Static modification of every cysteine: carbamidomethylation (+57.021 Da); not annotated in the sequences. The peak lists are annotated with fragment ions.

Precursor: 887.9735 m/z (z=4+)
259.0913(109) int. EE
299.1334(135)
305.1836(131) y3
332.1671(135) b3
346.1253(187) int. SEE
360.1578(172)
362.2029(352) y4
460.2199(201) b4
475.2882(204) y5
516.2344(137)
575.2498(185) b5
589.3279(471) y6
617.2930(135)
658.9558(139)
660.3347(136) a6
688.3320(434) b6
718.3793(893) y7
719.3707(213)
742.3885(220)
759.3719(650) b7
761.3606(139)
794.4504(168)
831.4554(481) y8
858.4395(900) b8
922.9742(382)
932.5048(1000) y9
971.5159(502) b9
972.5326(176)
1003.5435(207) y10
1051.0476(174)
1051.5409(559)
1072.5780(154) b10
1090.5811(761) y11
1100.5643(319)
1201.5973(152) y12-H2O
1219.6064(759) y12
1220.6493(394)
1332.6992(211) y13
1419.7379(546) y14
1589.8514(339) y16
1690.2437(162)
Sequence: AM[+15.9949]LQDIAVLTGGTVISEEIGLSLESATLENLGSAK via the M+2 peak
Estimated confidence: 0.99
Not ruled out: none in contention
Modifications: oxidation on M2 | Monoisotopic mass: 3545.8386 Da | Intensity explained: 74% | Cleavages seen: 21 of 34 | Residues whose order the peaks leave open: A1-L3, G11-I19, G20-L21, S33-K35

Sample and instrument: The protease here was trypsin. Mass spectrometer used: Q Exactive.